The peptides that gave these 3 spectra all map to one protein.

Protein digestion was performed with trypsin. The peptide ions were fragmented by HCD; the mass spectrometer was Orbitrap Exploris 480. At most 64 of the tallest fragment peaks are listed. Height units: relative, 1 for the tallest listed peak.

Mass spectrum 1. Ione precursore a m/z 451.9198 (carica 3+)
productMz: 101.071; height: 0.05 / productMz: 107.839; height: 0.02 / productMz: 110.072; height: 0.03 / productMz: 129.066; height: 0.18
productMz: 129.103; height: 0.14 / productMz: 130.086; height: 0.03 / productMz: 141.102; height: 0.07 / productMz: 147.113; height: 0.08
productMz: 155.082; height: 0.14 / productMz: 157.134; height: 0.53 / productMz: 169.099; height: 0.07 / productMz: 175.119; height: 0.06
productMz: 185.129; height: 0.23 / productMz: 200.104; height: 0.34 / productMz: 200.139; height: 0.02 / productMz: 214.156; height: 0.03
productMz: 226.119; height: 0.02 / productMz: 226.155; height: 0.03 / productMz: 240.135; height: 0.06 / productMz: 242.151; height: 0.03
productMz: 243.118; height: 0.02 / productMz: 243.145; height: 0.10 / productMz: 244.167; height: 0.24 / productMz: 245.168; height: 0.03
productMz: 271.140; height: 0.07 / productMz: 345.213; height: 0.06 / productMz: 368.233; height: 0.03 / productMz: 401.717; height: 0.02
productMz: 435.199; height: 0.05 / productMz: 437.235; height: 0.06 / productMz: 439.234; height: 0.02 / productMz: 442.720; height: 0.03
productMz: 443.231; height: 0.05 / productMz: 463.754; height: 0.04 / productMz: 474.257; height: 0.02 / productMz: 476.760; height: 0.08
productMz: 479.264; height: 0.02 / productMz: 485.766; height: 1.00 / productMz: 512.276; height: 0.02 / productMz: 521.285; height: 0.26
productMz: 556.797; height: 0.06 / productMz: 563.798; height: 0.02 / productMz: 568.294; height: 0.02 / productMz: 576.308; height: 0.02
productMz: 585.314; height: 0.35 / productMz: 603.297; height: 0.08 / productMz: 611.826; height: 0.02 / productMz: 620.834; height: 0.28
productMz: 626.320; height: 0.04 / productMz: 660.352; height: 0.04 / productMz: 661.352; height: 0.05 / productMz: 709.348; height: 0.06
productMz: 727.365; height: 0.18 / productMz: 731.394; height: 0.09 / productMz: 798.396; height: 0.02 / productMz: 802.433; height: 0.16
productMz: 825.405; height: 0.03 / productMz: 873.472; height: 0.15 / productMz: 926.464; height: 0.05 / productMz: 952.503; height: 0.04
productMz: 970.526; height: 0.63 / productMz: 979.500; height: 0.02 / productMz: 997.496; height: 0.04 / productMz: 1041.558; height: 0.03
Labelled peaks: {"147.113": "y_1 +K", "244.167": "y_2 +P", "345.213": "y_3 +T", "474.257": "y_4 +E", "603.297": "y_5 +E", "731.394": "y_6 +K", "802.433": "y_7 +A", "401.717": "y_7 2+", "873.472": "y_8 +A", "437.235": "y_8 2+", "970.526": "y_9 +P", "485.766": "y_9 2+", "1041.558": "y_10 +A", "521.285": "y_10 2+", "556.797": "y_11 2+ +A", "585.314": "y_12 2+ +G", "620.834": "y_13 2+ +A", "185.129": "b_2 +LA", "242.151": "b_3 +G", "129.103": "y_1-H2O", "130.086": "y_1-NH3", "226.155": "y_2-H2O", "952.503": "y_9-H2O", "476.760": "y_9-H2O 2+", "512.276": "y_10-H2O 2+", "576.308": "y_12-H2O 2+", "611.826": "y_13-H2O 2+", "157.134": "a_2", "214.156": "a_3", "101.071": "AG-CO internal", "129.066": "AG internal", "141.102": "AP-CO internal", "169.099": "AP internal", "200.104": "AGA internal", "200.139": "AK internal", "240.135": "AAP internal", "271.140": "AGAA internal", "368.233": "PAAK internal", "626.320": "PAAKEE internal"}
Peptide call: LAGAAPAAKEETPK
Match confidence: confident
Alternatives: none

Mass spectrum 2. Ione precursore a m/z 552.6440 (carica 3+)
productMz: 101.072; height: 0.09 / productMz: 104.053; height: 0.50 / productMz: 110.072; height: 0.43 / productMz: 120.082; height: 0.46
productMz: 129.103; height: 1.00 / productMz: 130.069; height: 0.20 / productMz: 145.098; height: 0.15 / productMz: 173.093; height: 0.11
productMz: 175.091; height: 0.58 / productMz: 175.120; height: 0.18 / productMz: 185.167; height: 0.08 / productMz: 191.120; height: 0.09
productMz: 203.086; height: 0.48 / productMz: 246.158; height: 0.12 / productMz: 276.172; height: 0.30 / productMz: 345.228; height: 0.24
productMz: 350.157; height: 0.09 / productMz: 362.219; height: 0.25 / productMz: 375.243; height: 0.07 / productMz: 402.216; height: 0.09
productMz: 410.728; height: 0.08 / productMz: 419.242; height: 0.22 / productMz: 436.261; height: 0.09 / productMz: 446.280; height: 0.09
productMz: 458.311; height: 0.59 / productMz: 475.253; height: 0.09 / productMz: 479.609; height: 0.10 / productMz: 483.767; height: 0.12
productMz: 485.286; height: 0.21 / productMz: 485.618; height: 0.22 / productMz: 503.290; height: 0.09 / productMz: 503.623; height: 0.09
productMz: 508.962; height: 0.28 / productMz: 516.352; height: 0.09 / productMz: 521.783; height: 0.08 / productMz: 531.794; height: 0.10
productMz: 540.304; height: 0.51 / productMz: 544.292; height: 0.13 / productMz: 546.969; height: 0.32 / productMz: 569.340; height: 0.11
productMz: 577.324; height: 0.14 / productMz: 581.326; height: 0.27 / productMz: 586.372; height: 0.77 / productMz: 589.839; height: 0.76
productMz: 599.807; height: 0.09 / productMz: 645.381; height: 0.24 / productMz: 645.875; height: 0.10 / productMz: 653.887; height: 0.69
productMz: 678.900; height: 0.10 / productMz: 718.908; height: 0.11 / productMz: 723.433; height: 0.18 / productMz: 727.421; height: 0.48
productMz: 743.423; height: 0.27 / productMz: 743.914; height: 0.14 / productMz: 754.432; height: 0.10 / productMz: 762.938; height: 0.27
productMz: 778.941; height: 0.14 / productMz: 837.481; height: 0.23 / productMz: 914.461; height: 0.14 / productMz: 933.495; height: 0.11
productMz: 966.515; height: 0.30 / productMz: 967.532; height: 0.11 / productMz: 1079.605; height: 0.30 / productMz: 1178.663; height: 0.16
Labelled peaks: {"175.120": "y_1 +R", "246.158": "y_2 +A", "345.228": "y_3 +V", "458.311": "y_4 +L", "586.372": "y_5 +Q", "723.433": "y_6 +H", "362.219": "y_6 2+", "837.481": "y_7 +N", "419.242": "y_7 2+", "966.515": "y_8 +E", "483.767": "y_8 2+", "1079.605": "y_9 +L", "540.304": "y_9 2+", "1178.663": "y_10 +V", "589.839": "y_10 2+", "653.887": "y_11 2+ +K", "436.261": "y_11 3+", "727.421": "y_12 2+ +F", "485.286": "y_12 3+", "762.938": "y_13 2+ +A", "508.962": "y_13 3+", "203.086": "b_2 +MA", "350.157": "b_3 +F", "577.324": "b_5 +KV", "933.495": "b_8 +LEN", "599.807": "b_10 2+ +HQ", "569.340": "y_5-NH3", "410.728": "y_7-NH3 2+", "475.253": "y_8-NH3 2+", "531.794": "y_9-NH3 2+", "581.326": "y_10-NH3 2+", "645.381": "y_11-NH3 2+", "718.908": "y_12-NH3 2+", "754.432": "y_13-NH3 2+", "175.091": "a_2", "546.969": "prec-NH3 3+", "276.172": "FK internal", "375.243": "FKV internal", "446.280": "AFKV internal", "101.072": "imm. Q", "104.053": "imm. M", "110.072": "imm. H", "120.082": "imm. F", "485.618": "y_12 3+ iso1"}
Peptide call: MAFKVLENHQLVAR
Match confidence: confident
Alternatives: none

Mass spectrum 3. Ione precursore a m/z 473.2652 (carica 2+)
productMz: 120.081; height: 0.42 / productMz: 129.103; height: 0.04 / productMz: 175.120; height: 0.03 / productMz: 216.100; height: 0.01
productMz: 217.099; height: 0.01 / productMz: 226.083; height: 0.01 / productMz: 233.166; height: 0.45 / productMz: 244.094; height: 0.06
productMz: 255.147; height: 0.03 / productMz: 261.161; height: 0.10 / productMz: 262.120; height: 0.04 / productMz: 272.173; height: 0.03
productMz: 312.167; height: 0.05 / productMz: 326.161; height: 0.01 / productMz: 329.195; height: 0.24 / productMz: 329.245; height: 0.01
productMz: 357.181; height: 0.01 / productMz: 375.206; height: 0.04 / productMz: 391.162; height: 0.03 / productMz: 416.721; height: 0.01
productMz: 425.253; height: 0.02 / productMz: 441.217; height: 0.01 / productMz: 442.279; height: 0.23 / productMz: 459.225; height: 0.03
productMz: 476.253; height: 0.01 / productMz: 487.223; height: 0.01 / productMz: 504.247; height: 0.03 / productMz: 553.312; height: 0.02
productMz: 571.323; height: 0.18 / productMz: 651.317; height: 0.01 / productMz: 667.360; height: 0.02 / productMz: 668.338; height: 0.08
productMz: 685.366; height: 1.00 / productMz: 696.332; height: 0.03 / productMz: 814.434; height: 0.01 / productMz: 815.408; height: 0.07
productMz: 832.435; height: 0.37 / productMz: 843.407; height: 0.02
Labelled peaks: {"175.120": "y_1 +R", "272.173": "y_2 +P", "329.195": "y_3 +G", "442.279": "y_4 +I", "571.323": "y_5 +E", "685.366": "y_6 +N", "832.435": "y_7 +F", "416.721": "y_7 2+", "261.161": "b_2 +LF", "375.206": "b_3 +N", "504.247": "b_4 +E", "255.147": "y_2-NH3", "312.167": "y_3-NH3", "425.253": "y_4-NH3", "553.312": "y_5-H2O", "667.360": "y_6-H2O", "668.338": "y_6-NH3", "815.408": "y_7-NH3", "487.223": "b_4-NH3", "233.166": "a_2", "476.253": "a_4", "216.100": "NE-CO internal", "226.083": "NE-H2O internal", "244.094": "NE internal", "262.120": "FN internal", "357.181": "NEI internal", "391.162": "FNE internal", "120.081": "imm. F"}
Peptide call: LFNEIGPR
Match confidence: confident
Alternatives: none

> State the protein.
Large ribosomal subunit protein bL17 (rplQ, A0A4P6HNR9, Solidesulfovibrio carbinolicus).

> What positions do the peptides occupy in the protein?
MAFKVLENHQLVAR (65-78), LFNEIGPR (79-86), LAGAAPAAKEETPK (119-132).

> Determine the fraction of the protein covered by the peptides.
Sequence coverage is 26% (36 of 138 residues).